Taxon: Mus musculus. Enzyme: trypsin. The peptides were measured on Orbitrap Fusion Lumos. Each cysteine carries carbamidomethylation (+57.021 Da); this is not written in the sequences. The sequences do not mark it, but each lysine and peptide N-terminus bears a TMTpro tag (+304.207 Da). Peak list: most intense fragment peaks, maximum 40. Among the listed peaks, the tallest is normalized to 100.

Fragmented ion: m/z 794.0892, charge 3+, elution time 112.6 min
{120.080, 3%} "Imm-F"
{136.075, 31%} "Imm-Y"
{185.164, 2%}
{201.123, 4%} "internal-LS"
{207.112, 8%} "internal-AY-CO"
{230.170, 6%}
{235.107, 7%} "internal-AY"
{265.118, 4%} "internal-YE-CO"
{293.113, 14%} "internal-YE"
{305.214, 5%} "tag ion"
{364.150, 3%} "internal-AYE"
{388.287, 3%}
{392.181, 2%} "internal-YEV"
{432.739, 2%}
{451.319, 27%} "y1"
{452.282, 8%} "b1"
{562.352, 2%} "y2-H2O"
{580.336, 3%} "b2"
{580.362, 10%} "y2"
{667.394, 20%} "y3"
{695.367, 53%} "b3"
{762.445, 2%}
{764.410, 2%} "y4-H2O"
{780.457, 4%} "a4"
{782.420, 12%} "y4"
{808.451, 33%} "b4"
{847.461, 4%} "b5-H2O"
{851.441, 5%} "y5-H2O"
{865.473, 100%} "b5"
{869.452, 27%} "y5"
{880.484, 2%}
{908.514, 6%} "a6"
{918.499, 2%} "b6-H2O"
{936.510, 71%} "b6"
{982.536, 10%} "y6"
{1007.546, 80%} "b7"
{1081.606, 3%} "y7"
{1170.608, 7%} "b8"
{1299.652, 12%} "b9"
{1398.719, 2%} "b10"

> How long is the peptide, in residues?
A total of 16 residues.

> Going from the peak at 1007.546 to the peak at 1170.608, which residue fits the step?
The residue matching the gap of 163.062 is tyrosine (Y), residue mass 163.063.

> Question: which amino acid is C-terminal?
K = lysine.

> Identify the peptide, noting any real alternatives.
FQDLGAAYEVLSDSEK, 0.99

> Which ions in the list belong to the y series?
y1, y2, y3, y4, y5, y6 and y7.

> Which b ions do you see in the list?
b1, b2, b3, b4, b5, b6, b7, b8, b9 and b10.

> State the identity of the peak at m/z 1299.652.
The identity of the m/z 1299.652 peak is b9: the first 9 residues (FQDLGAAYE), charge 1+.

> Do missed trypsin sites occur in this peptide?
No missed cleavages.